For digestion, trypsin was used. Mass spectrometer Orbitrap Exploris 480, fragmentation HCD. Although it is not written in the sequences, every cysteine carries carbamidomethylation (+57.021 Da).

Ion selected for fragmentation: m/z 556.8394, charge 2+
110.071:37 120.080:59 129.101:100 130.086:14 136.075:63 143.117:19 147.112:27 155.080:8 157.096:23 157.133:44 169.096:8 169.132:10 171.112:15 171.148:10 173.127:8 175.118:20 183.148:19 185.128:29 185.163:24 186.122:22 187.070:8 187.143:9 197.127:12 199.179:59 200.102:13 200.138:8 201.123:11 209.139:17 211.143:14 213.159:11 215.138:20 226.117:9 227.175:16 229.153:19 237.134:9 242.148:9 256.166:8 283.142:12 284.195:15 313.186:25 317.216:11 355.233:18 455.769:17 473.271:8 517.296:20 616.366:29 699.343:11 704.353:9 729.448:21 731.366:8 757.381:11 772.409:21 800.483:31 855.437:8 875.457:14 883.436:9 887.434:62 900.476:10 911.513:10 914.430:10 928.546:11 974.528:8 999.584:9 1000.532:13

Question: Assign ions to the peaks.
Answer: 147.112 y1, 317.216 y3, 517.296 y5, 616.366 y6, 729.448 y7, 800.483 y8, 928.546 y9, 999.584 y10, 185.128 b2, 313.186 b3, 129.101 y1-H2O, 130.086 y1-NH3, 911.513 y9-NH3, 455.769 y9-H2O 2+, 157.133 a2, 284.195 AIV internal, 355.233 AIVA internal

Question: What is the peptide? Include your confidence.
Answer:
* LAQAIVAEGLK, 99%

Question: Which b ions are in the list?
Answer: b2 and b3.